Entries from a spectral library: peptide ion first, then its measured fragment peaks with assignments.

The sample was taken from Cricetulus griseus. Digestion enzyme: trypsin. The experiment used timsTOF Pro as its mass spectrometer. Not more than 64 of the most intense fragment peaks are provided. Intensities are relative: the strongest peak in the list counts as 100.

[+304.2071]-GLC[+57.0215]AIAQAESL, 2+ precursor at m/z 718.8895
* [110.065,3]
* [136.077,9]
* [154.071,5]
* [156.073,3]
* [157.131,5]
* [159.091,4]
* [172.109,4]
* [183.081,6]
* [198.105,3]
* [200.106,7]
* [203.106,6]
* [219.142,2]
* [225.086,3]
* [239.142,5]
* [253.242,55]
* [255.245,64]
* [257.256,61]
* [259.263,47]
* [261.272,44]
* [265.286,41]
* [271.143,2]
* [288.127,2]
* [309.156,16]
* [311.135,4]
* [327.115,3]
* [331.096,3]
* [341.152,5]
* [345.190,15]
* [369.183,3]
* [380.215,2]
* [401.201,10] (y4-H2O)
* [410.241,6]
* [414.251,2]
* [447.325,2] (a2)
* [451.318,5]
* [475.326,7] (b2)
* [544.350,12]
* [546.327,2]
* [564.407,2]
* [615.378,12]
* [623.268,5]
* [635.351,31] (b3)
* [651.439,3]
* [661.435,3]
* [678.397,10] (a4)
* [705.375,3]
* [706.387,100] (b4)
* [758.418,2]
* [764.517,5]
* [791.478,8] (a5)
* [819.472,35] (b5)
* [836.486,2]
* [851.038,3]
* [877.531,3]
* [889.508,2]
* [890.506,43] (b6)
* [976.565,2]
* [980.512,2]
* [990.573,3] (a7)
* [1018.572,4] (b7)
* [1020.575,4]
* [1025.470,2]
* [1089.611,3] (b8)
* [1439.802,4]
Match confidence: 0.98

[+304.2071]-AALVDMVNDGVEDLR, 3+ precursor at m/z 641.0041
* [114.103,7]
* [120.079,8]
* [157.105,12]
* [159.079,17]
* [167.066,8]
* [173.125,13]
* [175.121,57] (y1)
* [176.121,9]
* [178.165,6]
* [181.063,13]
* [185.077,8]
* [186.144,5]
* [201.116,9]
* [207.100,8]
* [213.053,6]
* [229.141,8]
* [230.075,7]
* [231.127,11]
* [253.244,78]
* [255.250,62]
* [259.262,75]
* [263.276,98]
* [265.283,99]
* [283.173,12]
* [288.204,11] (y2)
* [305.216,4] (tag ion)
* [309.140,7]
* [311.210,14]
* [315.175,30]
* [341.145,11]
* [352.134,5]
* [373.150,4]
* [376.256,13] (b1)
* [403.233,16] (y3)
* [419.282,7]
* [447.290,81] (b2)
* [455.106,4]
* [489.342,5]
* [498.186,6]
* [515.231,4]
* [532.261,5]
* [532.377,14] (a3)
* [560.372,76] (b3)
* [602.434,4]
* [625.325,5]
* [653.323,7]
* [659.453,17] (b4)
* [688.365,53] (y6)
* [735.300,6]
* [771.378,6]
* [774.466,100] (b5)
* [776.478,23]
* [803.386,27] (y7)
* [807.488,5]
* [813.364,8]
* [816.535,5]
* [856.414,6]
* [883.404,6]
* [900.408,16] (y8-NH3)
* [905.508,6] (b6)
* [907.522,4]
* [917.435,38] (y8)
* [1016.509,19] (y9)
* [1132.522,4]
Match confidence: 0.99

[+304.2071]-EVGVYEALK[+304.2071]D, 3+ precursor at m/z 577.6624
* [107.052,2]
* [109.065,1]
* [120.074,10]
* [136.077,100] (immonium Y)
* [148.093,1]
* [169.135,2]
* [173.099,2]
* [179.171,2]
* [181.069,2]
* [183.107,1]
* [203.144,2]
* [219.133,2]
* [230.170,3]
* [237.093,14]
* [253.244,56]
* [255.250,73]
* [257.256,68]
* [261.270,67]
* [263.278,69]
* [267.290,76]
* [273.152,2]
* [277.103,2]
* [281.188,1]
* [293.115,6]
* [305.216,5] (tag ion)
* [309.167,4]
* [311.197,2]
* [313.264,1]
* [333.189,1]
* [351.309,2]
* [355.328,3]
* [388.285,3]
* [406.261,7] (a1)
* [426.756,1]
* [434.256,10] (b1)
* [451.318,2]
* [461.314,4]
* [491.277,2]
* [520.314,1]
* [533.324,7] (b2)
* [546.394,1]
* [548.322,2]
* [562.347,1] (a3)
* [566.340,16] (y2)
* [569.323,1]
* [575.390,1]
* [590.345,48] (b3)
* [617.427,2] (ALK[+304.2071] internal)
* [622.315,3]
* [625.380,4]
* [650.383,1]
* [661.420,16] (y3-H2O)
* [663.364,3]
* [679.429,5] (y3)
* [688.416,2]
* [689.412,46] (b4)
* [746.473,1] (EALK[+304.2071] internal)
* [750.475,4]
* [793.415,1]
* [852.475,7] (b5)
* [866.386,5]
* [981.517,3] (b6)
* [1513.987,1]
* [2207.292,1]
Match confidence: 0.99

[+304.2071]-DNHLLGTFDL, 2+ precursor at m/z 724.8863
* [110.072,100] (immonium H)
* [120.082,24] (immonium F)
* [136.079,3]
* [141.073,3]
* [143.109,4]
* [153.092,3]
* [155.119,2]
* [179.093,2]
* [183.097,3]
* [201.121,3]
* [207.087,2]
* [245.144,2]
* [247.136,3]
* [251.250,42]
* [255.249,54]
* [259.264,49]
* [263.272,67]
* [267.290,52]
* [311.198,3]
* [322.177,8]
* [341.224,2]
* [345.195,4]
* [355.282,2]
* [359.197,2]
* [361.145,2]
* [369.145,2]
* [392.223,2]
* [420.241,9] (b1)
* [485.225,2]
* [495.248,2] (y4)
* [506.293,4] (a2)
* [514.220,2]
* [534.284,21] (b2)
* [591.339,2]
* [604.386,2]
* [627.335,3]
* [643.346,8] (a3)
* [650.346,3]
* [654.318,2] (b3-NH3)
* [661.399,2]
* [665.355,2] (y6)
* [671.342,43] (b3)
* [678.376,3]
* [708.393,2]
* [716.387,2]
* [735.391,13]
* [756.433,8] (a4)
* [761.468,3]
* [784.428,25] (b4)
* [848.486,10]
* [897.507,7] (b5)
* [954.532,4] (b6)
* [959.490,2]
* [977.519,14]
* [1037.564,12] (b7-H2O)
* [1076.591,7]
* [1130.612,2]
* [1174.644,2]
* [1202.652,2] (b8)
* [1211.697,2]
* [1317.675,6] (b9)
* [1333.696,2]
* [1404.861,2]
* [1448.769,5] (p)
Match confidence: 0.99

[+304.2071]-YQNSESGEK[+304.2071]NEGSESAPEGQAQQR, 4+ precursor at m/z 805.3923
* [136.076,10] (immonium Y)
* [141.090,6]
* [153.068,4]
* [169.068,7]
* [199.087,15]
* [200.101,4]
* [203.110,7]
* [208.081,6]
* [231.113,7]
* [251.249,44]
* [253.242,41]
* [257.155,80]
* [259.262,68]
* [261.268,63]
* [263.277,55]
* [265.284,44]
* [293.155,5]
* [307.099,5]
* [313.142,4]
* [343.124,4]
* [345.138,4]
* [349.232,11]
* [361.148,8]
* [367.146,4]
* [388.291,5]
* [454.724,6]
* [457.229,15] (y8^2)
* [468.275,8] (b1)
* [502.276,6] (y4)
* [596.334,8] (b2)
* [613.355,4]
* [619.648,6]
* [687.352,20] (y6)
* [706.407,4] (SGEK[+304.2071] internal)
* [710.378,11] (b3)
* [779.398,8] (b4-H2O)
* [797.413,14] (b4)
* [802.430,7]
* [816.399,28] (y7)
* [816.933,8]
* [861.460,5]
* [913.447,100] (y8)
* [926.450,9] (b5)
* [937.981,4] (b11^2)
* [965.430,4]
* [965.983,4]
* [1070.510,4] (b7)
* [1072.515,10]
* [1074.533,7] (b14^2)
* [1237.732,4]
* [1709.852,4]
* [1745.892,9] (b10)
* [1856.885,10]
* [1875.962,17]
* [1931.930,4] (b12)
* [2149.061,7] (y17)
* [2217.062,10] (b15-H2O)
* [2235.088,9] (b15)
* [2278.133,6]
* [2288.091,9] (b16-H2O)
* [2306.105,10] (b16)
* [2476.194,5]
* [2575.185,4]
* [2630.646,5]
Match confidence: 0.99

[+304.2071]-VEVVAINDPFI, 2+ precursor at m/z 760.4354
* [120.081,56] (immonium F)
* [125.064,3]
* [150.053,3]
* [157.130,15]
* [158.128,2]
* [171.056,2]
* [171.142,2]
* [178.054,2]
* [184.076,3]
* [185.095,11]
* [196.061,11]
* [211.120,3]
* [213.090,3]
* [217.134,26]
* [231.085,4]
* [245.131,6]
* [253.244,63]
* [255.250,59]
* [259.262,48]
* [261.271,47]
* [265.281,54]
* [279.172,8] (y2)
* [281.175,2]
* [305.220,2]
* [317.201,3]
* [327.127,3] (NDP internal)
* [335.122,2]
* [343.170,5]
* [365.167,5]
* [366.234,4]
* [366.736,5]
* [376.223,20] (y3)
* [397.171,4]
* [401.254,2]
* [401.755,5]
* [403.160,3]
* [404.282,7] (b1)
* [413.193,2]
* [458.294,2]
* [459.160,2]
* [459.336,2]
* [505.328,2] (a2)
* [533.325,26] (b2)
* [535.328,2]
* [604.393,6] (a3)
* [613.378,2]
* [631.400,3]
* [632.391,71] (b3)
* [685.888,4]
* [703.468,7] (a4)
* [730.453,2]
* [731.461,77] (b4)
* [751.405,6]
* [799.408,2]
* [801.472,6]
* [802.497,100] (b5)
* [804.502,5]
* [915.581,25] (b6)
* [981.494,5]
* [1029.628,10] (b7)
* [1127.672,4]
* [1144.654,47] (b8)
* [1241.708,5] (b9)
* [1502.805,5]
Match confidence: 0.99